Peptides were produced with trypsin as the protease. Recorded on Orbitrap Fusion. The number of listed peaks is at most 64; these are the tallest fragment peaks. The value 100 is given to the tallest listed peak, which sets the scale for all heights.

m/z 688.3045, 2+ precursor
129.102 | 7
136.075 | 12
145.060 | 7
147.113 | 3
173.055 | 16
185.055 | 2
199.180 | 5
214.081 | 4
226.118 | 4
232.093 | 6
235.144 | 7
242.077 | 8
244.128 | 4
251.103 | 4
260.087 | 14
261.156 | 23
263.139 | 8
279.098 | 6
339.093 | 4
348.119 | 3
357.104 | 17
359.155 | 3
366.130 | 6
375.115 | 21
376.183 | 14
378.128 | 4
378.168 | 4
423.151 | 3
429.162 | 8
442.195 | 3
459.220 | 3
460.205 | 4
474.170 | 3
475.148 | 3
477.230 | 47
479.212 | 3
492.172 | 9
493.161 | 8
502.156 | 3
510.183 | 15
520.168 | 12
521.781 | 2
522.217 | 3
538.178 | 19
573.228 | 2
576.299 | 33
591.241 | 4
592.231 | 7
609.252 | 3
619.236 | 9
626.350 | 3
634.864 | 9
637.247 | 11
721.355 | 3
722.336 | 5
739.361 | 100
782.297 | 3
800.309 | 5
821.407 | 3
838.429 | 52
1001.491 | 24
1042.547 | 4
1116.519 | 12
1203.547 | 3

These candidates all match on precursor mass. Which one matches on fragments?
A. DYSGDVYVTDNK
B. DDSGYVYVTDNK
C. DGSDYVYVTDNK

Result: C, DGSDYVYVTDNK. b and y ions with a match: 13 for A, 12 for B and 16 for C.

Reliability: 99%
Fragment matches: y1 +K 147.113, y2 +N 261.156, y3 +D 376.183, y4 +T 477.230, y5 +V 576.299, y6 +Y 739.361, y7 +V 838.429, y8 +Y 1001.491, y9 +D 1116.519, y10 +S 1203.547, b2 +DG 173.055, b3 +S 260.087, b4 +D 375.115, b5 +Y 538.178, b6 +V 637.247, b7 +Y 800.309, y1-H2O 129.102, y2-NH3 244.128, y3-NH3 359.155, y4-H2O 459.220, y4-NH3 460.205, y6-H2O 721.355, y6-NH3 722.336, y7-NH3 821.407, b3-H2O 242.077, b4-H2O 357.104, b5-H2O 520.168, b6-H2O 619.236, b7-H2O 782.297, a2 145.060, a3 232.093, a5 510.183, a6 609.252, YV-CO internal 235.144, DY-CO internal 251.103, YV internal 263.139, DY internal 279.098, SDY-H2O internal 348.119, SDY internal 366.130, DYV internal 378.168, GSDY internal 423.151, YVTD internal 479.212, immonium Y 136.075